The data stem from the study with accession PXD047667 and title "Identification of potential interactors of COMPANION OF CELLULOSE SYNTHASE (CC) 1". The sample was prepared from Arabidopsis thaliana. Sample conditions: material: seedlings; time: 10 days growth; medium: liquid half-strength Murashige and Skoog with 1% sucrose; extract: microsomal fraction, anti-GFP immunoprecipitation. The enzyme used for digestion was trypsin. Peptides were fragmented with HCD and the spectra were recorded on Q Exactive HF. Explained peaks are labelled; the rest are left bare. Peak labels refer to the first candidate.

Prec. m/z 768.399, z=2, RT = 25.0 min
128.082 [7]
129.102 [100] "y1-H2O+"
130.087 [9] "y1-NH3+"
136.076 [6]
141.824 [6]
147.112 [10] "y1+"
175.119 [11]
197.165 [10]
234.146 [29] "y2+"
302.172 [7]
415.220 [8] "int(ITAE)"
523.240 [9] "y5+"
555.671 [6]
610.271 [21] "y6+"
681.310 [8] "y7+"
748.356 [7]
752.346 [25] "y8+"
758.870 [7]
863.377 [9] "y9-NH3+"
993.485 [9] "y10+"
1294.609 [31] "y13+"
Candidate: KITAELQAASSSDSK
ID confidence: 0.99
Theoretical neutral mass: 1534.7839 Da
Intensity explained: 80%
Cleavages seen: 8 of 14
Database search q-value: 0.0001
Neutral mass: 1534.783 Da
Residues the ladder does not order: K1-I2, T3-E5, L6-Q7, S11-D13